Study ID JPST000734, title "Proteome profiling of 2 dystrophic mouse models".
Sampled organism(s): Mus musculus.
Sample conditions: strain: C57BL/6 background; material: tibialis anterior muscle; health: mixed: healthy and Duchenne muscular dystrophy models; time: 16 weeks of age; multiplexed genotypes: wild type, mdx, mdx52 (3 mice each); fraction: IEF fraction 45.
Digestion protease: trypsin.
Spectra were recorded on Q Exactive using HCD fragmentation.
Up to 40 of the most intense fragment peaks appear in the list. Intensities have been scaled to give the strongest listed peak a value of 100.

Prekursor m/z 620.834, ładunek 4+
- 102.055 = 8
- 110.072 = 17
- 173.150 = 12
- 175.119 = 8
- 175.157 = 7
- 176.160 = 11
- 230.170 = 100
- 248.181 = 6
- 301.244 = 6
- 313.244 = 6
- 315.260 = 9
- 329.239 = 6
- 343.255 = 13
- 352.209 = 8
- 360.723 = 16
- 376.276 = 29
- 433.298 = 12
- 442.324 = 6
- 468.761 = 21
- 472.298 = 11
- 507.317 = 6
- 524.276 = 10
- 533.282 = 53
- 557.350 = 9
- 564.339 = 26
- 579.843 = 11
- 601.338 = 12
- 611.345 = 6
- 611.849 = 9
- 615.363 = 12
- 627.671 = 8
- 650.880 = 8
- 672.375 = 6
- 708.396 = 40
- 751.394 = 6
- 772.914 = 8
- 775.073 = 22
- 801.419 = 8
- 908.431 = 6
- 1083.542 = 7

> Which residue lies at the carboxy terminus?
Lysine, K.

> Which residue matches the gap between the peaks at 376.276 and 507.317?
Gap: 131.041 | Match: methionine (M) | Residue mass: 131.040

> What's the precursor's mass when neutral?
Using (m/z − 1.00728) × 4, the mass is 2479.307 Da.

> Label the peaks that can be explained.
  376.276 y1
  507.317 y2
  564.339 y3
  360.723 y4^2+
  468.761 y6^2+
  533.282 y7^2+
  343.255 b1
  472.298 b2
  601.338 b3
  672.375 b4
  801.419 b5
  579.843 b6^2+
  615.363 b7^2+
  650.880 b8^2+
  708.396 b9^2+
  772.914 b10^2+
  352.209 y4-17^2+
  524.276 y7-18^2+
  315.260 a1
  102.055 E immonium
  230.170 cleaved tag

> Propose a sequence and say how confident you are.
[+229.1629]-LEEAEK[+229.1629]AADESERGMK[+229.1629] (probable, 90%)

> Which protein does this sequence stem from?
Tropomyosin beta chain (Tpm2, P58774), residues 113 to 128 (not unique: other genes encoding it, 4).

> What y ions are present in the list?
y1, y2, y3, y4, y6 and y7.

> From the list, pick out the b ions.
b1, b2, b3, b4, b5, b6, b7, b8, b9 and b10.